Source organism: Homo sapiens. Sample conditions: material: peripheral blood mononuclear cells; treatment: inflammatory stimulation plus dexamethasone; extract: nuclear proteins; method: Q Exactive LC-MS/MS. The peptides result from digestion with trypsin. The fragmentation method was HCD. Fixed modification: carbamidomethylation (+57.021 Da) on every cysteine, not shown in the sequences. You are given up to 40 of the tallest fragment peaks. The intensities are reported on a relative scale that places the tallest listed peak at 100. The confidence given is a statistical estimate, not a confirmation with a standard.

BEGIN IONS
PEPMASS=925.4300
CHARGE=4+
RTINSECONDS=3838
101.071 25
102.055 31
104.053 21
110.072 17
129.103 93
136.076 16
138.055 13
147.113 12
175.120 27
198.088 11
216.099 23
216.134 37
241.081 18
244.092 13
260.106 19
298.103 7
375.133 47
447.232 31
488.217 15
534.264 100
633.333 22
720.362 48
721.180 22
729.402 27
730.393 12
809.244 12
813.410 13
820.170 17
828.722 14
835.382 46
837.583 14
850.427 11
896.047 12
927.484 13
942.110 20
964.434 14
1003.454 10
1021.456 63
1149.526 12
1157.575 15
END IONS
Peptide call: (+43.01)-MQDIKLPLSKGTM(+15.99)DDISQEEGSSQGEDSVSGSQR
Posterior probability: 60%
Alternative assignments: (+43.01)-M(+15.99)QDIKLPLSKGTMDDISQEEGSSQGEDSVSGSQR (prob. 30%)
The fragments leave the site open.
Protein: Structural maintenance of chromosomes protein 1A (SMC1A, Q14683); Location: 935-968; Measured neutral mass: 3697.691 Da
Fragment annotation (best match): y1 = 175.120 | y4 = 447.232 | y5 = 534.264 | y6 = 633.333 | y7 = 720.362 | y9 = 964.434 | y10 = 1021.456 | y10-18 = 1003.454 | immonium Q = 101.071 | immonium E = 102.055 | immonium M = 104.053